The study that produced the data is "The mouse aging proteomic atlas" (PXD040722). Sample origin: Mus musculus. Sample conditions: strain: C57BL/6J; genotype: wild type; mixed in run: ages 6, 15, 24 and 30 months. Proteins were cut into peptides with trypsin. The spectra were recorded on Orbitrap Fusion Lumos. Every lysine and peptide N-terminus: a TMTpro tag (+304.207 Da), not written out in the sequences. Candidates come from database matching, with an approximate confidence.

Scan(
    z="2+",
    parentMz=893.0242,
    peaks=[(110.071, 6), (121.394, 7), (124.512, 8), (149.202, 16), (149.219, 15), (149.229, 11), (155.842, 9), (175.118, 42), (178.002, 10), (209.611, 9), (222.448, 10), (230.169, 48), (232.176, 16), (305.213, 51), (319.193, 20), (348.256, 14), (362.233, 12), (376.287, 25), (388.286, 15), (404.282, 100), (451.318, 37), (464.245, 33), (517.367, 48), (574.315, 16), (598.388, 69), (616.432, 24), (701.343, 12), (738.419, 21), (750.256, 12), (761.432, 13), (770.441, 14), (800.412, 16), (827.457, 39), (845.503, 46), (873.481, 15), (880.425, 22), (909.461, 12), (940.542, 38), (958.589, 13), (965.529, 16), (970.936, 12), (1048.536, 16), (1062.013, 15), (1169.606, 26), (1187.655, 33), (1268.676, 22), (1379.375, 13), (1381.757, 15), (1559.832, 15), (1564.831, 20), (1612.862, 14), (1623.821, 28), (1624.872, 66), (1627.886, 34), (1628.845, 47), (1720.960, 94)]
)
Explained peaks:
451.318 → y1
598.388 → y2
770.441 → y4
827.457 → y5
940.542 → y6
1169.606 → y8
1268.676 → y9
1381.757 → y10
404.282 → b1
517.367 → b2
616.432 → b3
845.503 → b5
958.589 → b6
1187.655 → b9
376.287 → a1
305.213 → intact tag
Interpretation: VIVNDLGGDFK 0.99
Calculated monoisotopic mass: 1784.0329 Da
Intensity explained: 42%
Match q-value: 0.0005
Species: Mus musculus
Observed mass: 1784.034 Da